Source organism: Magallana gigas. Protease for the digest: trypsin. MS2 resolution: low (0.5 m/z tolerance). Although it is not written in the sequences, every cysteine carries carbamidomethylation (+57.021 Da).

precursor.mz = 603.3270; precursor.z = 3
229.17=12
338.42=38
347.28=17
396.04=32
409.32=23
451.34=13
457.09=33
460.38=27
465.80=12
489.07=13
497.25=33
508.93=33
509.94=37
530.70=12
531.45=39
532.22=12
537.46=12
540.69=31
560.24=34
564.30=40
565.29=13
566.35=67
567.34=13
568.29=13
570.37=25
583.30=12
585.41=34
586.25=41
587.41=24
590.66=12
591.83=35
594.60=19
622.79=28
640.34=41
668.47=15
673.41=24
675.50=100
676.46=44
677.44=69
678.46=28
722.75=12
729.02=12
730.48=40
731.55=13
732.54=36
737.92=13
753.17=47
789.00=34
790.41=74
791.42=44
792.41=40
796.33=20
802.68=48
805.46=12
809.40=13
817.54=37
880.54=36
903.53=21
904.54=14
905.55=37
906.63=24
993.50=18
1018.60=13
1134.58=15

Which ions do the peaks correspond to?
675.50	y6
338.42	y6 2+
790.41	y7
903.53	y8
508.93	y9 2+
566.35	y10 2+
622.79	y11 2+
753.17	y13 2+
802.68	y14 2+
451.34	b4
564.30	b5
677.44	b6
905.55	b8
1018.60	b9
509.94	b9 2+
722.75	b13 2+
347.28	y3-H2O
565.29	b5 13C
676.46	y6 13C
678.46	b6 13C
791.42	y7 13C
904.54	y8 13C
906.63	b8 13C

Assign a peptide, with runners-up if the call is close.
GFVFILDILDPVNSMK
Est. probability: 99%
Lower-ranked matches: none

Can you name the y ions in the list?
y6, y7, y8, y9, y10, y11, y13 and y14.

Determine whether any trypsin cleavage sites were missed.
No missed cleavages.

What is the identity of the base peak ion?
That peak, m/z 675.50, is y6: the last 6 residues (PVNSMK), charge 1+.